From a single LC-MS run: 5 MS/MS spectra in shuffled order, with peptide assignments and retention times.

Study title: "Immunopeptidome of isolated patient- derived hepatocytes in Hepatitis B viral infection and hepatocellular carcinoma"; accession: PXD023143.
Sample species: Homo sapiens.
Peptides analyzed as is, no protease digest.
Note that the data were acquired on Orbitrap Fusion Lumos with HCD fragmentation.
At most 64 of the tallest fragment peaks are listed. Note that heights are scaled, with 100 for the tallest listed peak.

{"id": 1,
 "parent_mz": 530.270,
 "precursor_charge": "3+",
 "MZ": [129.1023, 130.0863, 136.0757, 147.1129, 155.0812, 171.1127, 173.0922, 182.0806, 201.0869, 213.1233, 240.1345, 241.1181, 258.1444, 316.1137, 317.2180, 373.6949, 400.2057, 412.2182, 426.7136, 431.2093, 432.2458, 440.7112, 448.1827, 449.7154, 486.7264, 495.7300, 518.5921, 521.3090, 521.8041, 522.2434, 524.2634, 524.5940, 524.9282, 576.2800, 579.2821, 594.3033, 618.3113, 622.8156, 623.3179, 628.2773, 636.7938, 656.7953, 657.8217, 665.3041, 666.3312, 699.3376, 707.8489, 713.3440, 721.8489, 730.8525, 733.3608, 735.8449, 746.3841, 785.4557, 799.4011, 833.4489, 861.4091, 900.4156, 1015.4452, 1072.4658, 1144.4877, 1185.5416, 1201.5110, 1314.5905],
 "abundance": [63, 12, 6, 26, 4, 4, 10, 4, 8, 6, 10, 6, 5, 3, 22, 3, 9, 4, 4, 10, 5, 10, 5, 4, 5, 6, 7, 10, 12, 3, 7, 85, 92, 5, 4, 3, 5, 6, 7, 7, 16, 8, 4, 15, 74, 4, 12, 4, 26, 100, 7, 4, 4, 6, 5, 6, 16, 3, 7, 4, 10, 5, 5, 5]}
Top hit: KESGNGRELGEDGLK
ID confidence: 99%
Fragment assignments:
ion	m/z
y1-H2O	129.10
y1-NH3	130.09
y1	147.11
int LG	171.11
b3²⁺	173.09
b2-H2O	240.13
b2-NH3	241.12
b2	258.14
y3	317.22
y4	432.25
precursor-H2O³⁺	524.26
precursor-NH3³⁺	524.59
precursor-NH3³⁺ isotope	524.93
b11²⁺	579.28
y11²⁺	594.30
y6	618.31
y12²⁺	622.82
y12²⁺ isotope	623.32
b12-NH3²⁺	628.28
b12²⁺	636.79
b13-NH3²⁺	656.80
y13-NH3²⁺	657.82
b13²⁺	665.30
y13²⁺	666.33
b14²⁺	721.85
y14²⁺	730.85
RT (min): 32.0

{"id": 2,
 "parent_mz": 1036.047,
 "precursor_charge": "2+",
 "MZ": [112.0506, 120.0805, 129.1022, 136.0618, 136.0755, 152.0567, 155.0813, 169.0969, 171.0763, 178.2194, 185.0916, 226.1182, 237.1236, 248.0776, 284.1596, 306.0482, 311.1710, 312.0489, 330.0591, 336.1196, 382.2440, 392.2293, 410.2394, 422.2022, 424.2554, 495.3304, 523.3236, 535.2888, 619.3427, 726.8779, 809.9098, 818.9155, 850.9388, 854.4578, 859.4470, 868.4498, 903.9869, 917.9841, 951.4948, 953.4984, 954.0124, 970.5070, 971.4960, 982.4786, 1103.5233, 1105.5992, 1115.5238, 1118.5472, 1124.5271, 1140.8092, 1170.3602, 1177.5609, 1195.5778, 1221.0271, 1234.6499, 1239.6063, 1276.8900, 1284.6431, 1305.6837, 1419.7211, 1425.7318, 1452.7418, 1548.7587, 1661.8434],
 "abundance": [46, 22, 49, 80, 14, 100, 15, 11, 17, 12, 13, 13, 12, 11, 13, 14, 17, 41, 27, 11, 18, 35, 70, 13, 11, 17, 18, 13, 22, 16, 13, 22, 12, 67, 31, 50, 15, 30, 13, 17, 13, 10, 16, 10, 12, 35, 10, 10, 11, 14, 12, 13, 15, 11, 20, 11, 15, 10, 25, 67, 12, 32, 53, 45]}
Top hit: (pyro)-QAKVLENAEGARTTPSVVAF
ID confidence: 99%
Fragment assignments:
ion	m/z
Imm-F	120.08
a2	155.08
int PS	185.09
y2	237.12
int PSV	284.16
b3	311.17
a4	382.24
b4-H2O	392.23
b4	410.24
a5	495.33
b5	523.32
y6	619.34
b14²⁺	726.88
b16-H2O²⁺	809.91
b16²⁺	818.92
b17-H2O²⁺	859.45
b17²⁺	868.45
b18²⁺	917.98
b19²⁺	953.50
y11	1105.60
y12	1234.65
y13	1305.68
y14	1419.72
b14	1452.74
y15	1548.76
y16	1661.84
RT (min): 75.9

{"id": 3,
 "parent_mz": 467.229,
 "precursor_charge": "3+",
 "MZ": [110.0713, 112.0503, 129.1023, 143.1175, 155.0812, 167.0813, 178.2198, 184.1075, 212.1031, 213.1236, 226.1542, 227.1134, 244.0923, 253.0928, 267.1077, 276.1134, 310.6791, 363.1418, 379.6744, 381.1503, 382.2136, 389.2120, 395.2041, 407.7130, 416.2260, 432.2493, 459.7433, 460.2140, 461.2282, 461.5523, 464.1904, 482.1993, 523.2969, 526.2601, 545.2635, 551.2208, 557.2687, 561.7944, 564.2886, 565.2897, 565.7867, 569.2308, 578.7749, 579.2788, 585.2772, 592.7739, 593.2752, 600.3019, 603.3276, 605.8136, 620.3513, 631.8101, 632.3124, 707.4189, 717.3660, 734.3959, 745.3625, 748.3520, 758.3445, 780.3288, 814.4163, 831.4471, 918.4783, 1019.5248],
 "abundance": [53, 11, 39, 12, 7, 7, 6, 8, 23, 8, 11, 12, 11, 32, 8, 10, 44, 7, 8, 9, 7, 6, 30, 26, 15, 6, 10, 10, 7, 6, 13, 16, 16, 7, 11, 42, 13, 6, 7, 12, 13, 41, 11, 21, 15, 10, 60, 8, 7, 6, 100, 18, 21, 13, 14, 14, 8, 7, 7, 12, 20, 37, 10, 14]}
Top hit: HDQTSPNPKYRG
ID confidence: 99%
Fragment assignments:
ion	m/z
Imm-H	110.07
int PN-CO	184.11
int PN	212.10
int PK	226.15
int DQ	244.09
b2	253.09
b5-H2O²⁺	276.11
y5²⁺	310.68
b3-H2O	363.14
b3	381.15
y3	395.20
y7-NH3²⁺	407.71
y7²⁺	416.23
y8²⁺	459.74
precursor-H2O³⁺	461.23
precursor-NH3³⁺	461.55
b4-H2O	464.19
b4	482.20
y4	523.30
b5-H2O	551.22
y10-H2O²⁺	565.29
y10-NH3²⁺	565.79
b5	569.23
y5-NH3	603.33
y5	620.35
y11²⁺	631.81
y11²⁺ isotope	632.31
y6-NH3	717.37
y6	734.40
b7	780.33
y7-NH3	814.42
y7	831.45
y8	918.48
y9	1019.52
RT (min): 22.3

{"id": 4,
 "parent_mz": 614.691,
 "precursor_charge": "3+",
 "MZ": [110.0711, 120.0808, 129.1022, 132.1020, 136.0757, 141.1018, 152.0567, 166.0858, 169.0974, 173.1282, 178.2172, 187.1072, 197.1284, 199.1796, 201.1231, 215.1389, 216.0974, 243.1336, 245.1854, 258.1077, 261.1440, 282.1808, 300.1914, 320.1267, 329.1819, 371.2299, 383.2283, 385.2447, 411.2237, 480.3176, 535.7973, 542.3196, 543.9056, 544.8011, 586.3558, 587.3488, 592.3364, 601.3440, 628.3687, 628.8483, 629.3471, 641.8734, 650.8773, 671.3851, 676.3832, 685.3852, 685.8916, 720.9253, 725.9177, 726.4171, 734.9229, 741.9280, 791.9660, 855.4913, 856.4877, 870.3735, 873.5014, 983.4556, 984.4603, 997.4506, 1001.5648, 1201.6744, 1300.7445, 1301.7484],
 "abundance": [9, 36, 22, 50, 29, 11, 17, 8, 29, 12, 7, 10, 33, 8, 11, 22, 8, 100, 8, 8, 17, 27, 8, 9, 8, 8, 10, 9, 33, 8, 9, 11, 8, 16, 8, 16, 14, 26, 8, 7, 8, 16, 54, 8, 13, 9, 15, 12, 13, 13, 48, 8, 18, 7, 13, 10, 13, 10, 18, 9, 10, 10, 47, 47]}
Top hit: SEKKISSIQSIVPALEI
ID confidence: 99%
Fragment assignments:
ion	m/z
y1	132.10
int PA-CO	141.10
int PA	169.10
int IS-CO	173.13
int VP	197.13
int IS	201.12
int QS	216.10
y2-H2O	243.13
y2	261.14
int PAL	282.18
int SIV	300.19
int SIQ	329.18
int PALE	411.22
b10-H2O²⁺	535.80
y5	542.32
b10²⁺	544.80
b5	586.36
b11-H2O²⁺	592.34
b11²⁺	601.34
b12-H2O²⁺	641.87
b12²⁺	650.88
b14-H2O²⁺	725.92
b14-NH3²⁺	726.42
b14²⁺	734.92
b8-H2O	855.49
b8-NH3	856.49
b8	873.50
b9	1001.56
b11	1201.67
b12	1300.74
b12 isotope	1301.75
RT (min): 84.0

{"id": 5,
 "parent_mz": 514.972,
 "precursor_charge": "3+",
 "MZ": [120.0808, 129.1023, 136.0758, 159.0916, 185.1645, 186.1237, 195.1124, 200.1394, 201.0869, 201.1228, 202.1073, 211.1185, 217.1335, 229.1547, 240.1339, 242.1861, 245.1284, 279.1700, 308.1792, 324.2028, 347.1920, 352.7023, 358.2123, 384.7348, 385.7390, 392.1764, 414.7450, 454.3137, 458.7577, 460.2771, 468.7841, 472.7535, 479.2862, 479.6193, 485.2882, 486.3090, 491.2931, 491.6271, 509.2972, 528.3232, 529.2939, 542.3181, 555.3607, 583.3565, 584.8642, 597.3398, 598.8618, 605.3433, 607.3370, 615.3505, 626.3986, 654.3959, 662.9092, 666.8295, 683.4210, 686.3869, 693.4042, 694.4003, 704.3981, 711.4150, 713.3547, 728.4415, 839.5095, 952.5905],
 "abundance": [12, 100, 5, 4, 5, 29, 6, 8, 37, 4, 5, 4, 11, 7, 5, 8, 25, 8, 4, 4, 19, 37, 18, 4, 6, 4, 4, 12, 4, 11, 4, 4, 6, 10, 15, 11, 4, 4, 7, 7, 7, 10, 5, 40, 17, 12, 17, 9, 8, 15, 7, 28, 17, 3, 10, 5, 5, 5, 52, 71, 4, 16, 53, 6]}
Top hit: ARLLEAGKPFIKEA
ID confidence: 99%
Fragment assignments:
ion	m/z
Imm-F	120.08
int GK	186.12
y2-H2O	201.09
b2-NH3	211.12
int PF-CO	217.13
int IK	242.19
int PF	245.13
b3-NH3	324.20
y3	347.19
y6²⁺	352.70
int PFI	358.21
b4	454.31
y4	460.28
b9²⁺	468.78
int KPFI	486.31
y13³⁺	491.29
y13³⁺ isotope	491.63
precursor-NH3³⁺	509.30
b10²⁺	542.32
a5	555.36
b5	583.36
b11²⁺	598.86
int PFIKE	615.35
a6	626.40
b6	654.40
b12²⁺	662.91
a7	683.42
y6-H2O	686.39
b7-H2O	693.40
y6	704.40
b7	711.42
b8	839.51
RT (min): 54.2